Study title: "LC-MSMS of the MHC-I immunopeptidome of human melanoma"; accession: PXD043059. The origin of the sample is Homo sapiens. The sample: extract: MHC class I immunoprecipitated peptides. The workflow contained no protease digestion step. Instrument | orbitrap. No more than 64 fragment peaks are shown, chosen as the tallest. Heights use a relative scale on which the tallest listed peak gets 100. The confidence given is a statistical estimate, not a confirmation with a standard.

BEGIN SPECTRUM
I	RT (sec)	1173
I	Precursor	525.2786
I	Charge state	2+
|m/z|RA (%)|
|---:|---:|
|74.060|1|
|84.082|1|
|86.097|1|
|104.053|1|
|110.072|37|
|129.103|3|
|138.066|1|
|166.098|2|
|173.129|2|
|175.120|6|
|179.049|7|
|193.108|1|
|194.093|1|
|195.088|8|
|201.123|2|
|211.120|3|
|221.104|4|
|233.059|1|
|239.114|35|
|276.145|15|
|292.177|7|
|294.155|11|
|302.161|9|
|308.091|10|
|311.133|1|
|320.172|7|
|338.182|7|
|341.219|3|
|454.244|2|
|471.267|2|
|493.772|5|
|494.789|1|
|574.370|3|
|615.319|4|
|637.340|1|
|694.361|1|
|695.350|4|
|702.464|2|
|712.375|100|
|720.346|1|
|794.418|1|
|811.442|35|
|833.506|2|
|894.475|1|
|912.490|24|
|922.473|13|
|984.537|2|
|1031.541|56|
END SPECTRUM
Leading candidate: HTVPGSPQAR (99%)
PTMs: none
Error: +1.2 ppm
Intensity explained: 62%
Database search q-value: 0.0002
Source protein: Tensin-1 (TNS1, Q9HBL0)
Position in protein: 1276-1285
Taxon: Homo sapiens
Precursor neutral mass: 1048.543 Da
Order not fixed by the main ion series: G5-S6, P7-A9
Fragment annotation: 175.12 (y1 +R), 471.27 (y4 +PQA), 615.32 (y6 +GS), 712.38 (y7 +P), 811.44 (y8 +V), 912.49 (y9 +T), 239.11 (b2 +HT), 338.18 (b3 +V), 454.24 (y4-NH3), 694.36 (y7-H2O), 695.35 (y7-NH3), 794.42 (y8-NH3), 894.48 (y9-H2O), 221.10 (b2-H2O), 320.17 (b3-H2O), 211.12 (a2), 173.13 (int. TV-CO), 201.12 (int. TV), 74.06 (immonium T), 110.07 (immonium H)